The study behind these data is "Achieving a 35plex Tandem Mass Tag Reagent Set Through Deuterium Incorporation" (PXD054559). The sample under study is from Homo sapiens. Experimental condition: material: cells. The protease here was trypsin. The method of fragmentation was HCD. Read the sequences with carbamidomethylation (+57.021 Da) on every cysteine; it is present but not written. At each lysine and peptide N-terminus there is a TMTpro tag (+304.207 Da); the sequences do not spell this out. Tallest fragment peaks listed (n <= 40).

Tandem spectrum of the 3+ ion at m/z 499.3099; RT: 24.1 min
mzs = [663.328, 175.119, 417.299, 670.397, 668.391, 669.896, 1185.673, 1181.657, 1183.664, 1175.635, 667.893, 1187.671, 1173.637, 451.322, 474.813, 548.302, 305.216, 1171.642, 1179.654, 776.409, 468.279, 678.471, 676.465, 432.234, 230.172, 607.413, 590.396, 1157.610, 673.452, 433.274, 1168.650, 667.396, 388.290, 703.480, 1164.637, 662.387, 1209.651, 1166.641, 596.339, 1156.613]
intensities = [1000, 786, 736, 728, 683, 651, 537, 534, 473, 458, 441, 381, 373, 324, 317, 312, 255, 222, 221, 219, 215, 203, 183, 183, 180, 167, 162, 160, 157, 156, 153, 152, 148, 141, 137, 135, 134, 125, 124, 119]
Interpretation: QDDILKR 0.65 / ENDLLRK 0.35
Neutral mass: 1494.908 Da
Ions assigned (first sequence):
- y1, 175.119
- y4++, 417.299
- y5++, 474.813
- b1, 433.274
- b2, 548.302
- b3, 663.328
- b4, 776.409
- y2-NH3, 590.396
- y3-NH3, 703.480
- whole tag, 305.216